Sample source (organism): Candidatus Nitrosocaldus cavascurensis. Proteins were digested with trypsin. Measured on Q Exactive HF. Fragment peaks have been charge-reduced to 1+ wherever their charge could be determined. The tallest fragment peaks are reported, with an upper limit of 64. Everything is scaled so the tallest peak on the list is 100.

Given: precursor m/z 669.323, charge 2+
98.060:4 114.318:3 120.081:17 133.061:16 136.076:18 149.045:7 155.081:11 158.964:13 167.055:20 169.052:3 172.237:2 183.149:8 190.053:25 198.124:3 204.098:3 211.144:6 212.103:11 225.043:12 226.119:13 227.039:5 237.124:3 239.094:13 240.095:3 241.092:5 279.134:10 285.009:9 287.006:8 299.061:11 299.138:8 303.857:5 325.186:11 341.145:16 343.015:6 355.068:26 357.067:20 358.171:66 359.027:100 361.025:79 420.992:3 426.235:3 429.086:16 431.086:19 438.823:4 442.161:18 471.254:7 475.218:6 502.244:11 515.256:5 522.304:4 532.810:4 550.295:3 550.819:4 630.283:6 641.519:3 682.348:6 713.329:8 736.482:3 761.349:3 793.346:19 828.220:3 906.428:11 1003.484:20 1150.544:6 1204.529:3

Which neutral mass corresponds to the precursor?
Take the m/z, subtract 1.00728, multiply what remains by 2, and you get 1336.631 Da.

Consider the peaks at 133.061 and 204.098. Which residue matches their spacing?
The spacing comes out at 71.037. That corresponds to alanine (A), residue mass 71.037.

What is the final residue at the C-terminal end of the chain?
It is asparagine (N).

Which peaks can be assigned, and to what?
| m/z | ion |
|---|---|
| 133.06 | y1 |
| 136.08 | imm(Y) |
| 204.10 | y2 |
| 226.12 | int. PGA |
| 299.14 | a2 |
| 325.19 | int. PNL |
| 341.15 | y4-NH3 |
| 358.17 | y4 |
| 426.24 | int. LTPN |
| 442.16 | b3 |
| 471.25 | y5 |
| 550.30 | int. PNLPGA |
| 682.35 | y7 |

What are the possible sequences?
YYDLTPNLPGAN (99%)

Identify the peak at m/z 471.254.
The ion observed at m/z 471.254 is y5. It represents the last 5 residues (LPGAN), charge 1+.

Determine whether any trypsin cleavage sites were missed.
Missed cleavages: none.

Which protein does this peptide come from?
Putative Surface associated S-layer protein (NCAV_0187, A0A2K5AP30), residues 844 to 855.